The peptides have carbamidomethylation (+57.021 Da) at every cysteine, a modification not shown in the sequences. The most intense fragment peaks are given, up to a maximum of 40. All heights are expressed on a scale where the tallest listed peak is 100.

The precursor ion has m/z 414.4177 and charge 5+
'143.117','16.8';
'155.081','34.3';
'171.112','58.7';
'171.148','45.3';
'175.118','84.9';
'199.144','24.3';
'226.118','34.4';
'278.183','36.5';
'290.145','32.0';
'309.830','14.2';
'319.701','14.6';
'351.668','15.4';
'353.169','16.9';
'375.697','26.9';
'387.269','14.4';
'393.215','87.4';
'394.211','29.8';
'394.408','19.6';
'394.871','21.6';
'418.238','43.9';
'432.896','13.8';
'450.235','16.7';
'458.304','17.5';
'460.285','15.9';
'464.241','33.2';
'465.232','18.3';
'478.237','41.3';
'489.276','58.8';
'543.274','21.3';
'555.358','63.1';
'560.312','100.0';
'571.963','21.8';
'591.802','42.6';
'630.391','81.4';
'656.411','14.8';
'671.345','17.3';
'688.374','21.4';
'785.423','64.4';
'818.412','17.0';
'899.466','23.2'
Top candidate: TPGVGEHQLHINPQAAKDR, 99%
PTMs: none
Explained intensity: 54%
Neutral mass: 2067.052 Da
Stretches of unproven order: P2-V4, G5-I11
Peak labels: 155.08 int(PG); 171.11 a2; 175.12 y1; 226.12 int(PQ); 290.15 y2; 393.22 y7²⁺; 394.21 y18⁵⁺; 394.41 y18⁵⁺ iso1; 418.24 y3; 450.24 y8²⁺; 489.28 y4; 560.31 y5; 571.96 y15³⁺; 671.35 y6-NH3; 688.37 y6; 785.42 y7; 899.47 y8

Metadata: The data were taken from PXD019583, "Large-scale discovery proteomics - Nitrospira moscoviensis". Derived from Nitrospira moscoviensis. Conditions of this sample: run type: fraction series; strain: M-1; genome: NZ_CP011801.1; material: cells; medium: NOB mineral salts medium with nitrite; setting: membrane bioreactor, steady state; extract: soluble protein fraction, high pH reversed-phase fractionated; fraction: high pH fraction 4. The peptides result from digestion with trypsin. Mass spectrometer used: Q Exactive.